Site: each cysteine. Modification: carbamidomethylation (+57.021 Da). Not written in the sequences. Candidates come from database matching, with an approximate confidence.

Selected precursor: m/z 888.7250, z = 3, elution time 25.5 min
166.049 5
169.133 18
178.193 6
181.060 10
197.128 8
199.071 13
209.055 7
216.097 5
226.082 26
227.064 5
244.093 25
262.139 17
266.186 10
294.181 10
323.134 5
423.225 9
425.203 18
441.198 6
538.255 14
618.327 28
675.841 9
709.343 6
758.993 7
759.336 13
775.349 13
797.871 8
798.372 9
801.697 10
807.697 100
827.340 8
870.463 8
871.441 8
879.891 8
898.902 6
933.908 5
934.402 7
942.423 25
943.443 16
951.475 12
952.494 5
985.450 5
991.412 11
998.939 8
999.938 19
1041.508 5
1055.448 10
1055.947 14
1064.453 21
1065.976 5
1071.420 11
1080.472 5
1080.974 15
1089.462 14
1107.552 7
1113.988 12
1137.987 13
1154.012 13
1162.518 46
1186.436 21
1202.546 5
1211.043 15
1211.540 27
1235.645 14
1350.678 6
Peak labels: 262.139: y2, 425.203: y3, 709.343: y6, 1107.552: y9, 1235.645: y10, 618.327: y10++, 1350.678: y11, 675.841: y11++, 797.871: y13++, 898.902: y15++, 942.423: y16++, 999.938: y17++, 1064.453: y18++, 1113.988: y19++, 1162.518: y20++, 775.349: y20+++, 1211.043: y21++, 807.697: y21+++, 244.093: b2, 933.908: y16-NH3++, 991.412: y17-NH3++, 1055.947: y18-NH3++, 1154.012: y20-NH3++, 226.082: b2-H2O, 227.064: b2-NH3, 323.134: b3-H2O, 216.097: a2, 169.133: internal PV-CO, 197.128: internal PV, 294.181: internal PPV, 423.225: internal PPVE, 441.198: internal PVED, 798.372: y13++ isotope, 934.402: y16-NH3++ isotope, 1211.540: y21++ isotope
First choice: ENPPVEDSSDEDDKRNQGNLYDK
Confidence in the match: firm
Modifications: none
Formula: C108H166N32O47
Explained intensity: 68%
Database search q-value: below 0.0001
Species: Homo sapiens
Measured neutral mass: 2663.153 Da

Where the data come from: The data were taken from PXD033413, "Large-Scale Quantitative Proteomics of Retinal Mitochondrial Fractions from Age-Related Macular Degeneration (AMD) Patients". Derived from Homo sapiens. Enzyme: trypsin. The spectra were recorded on Orbitrap Fusion Lumos.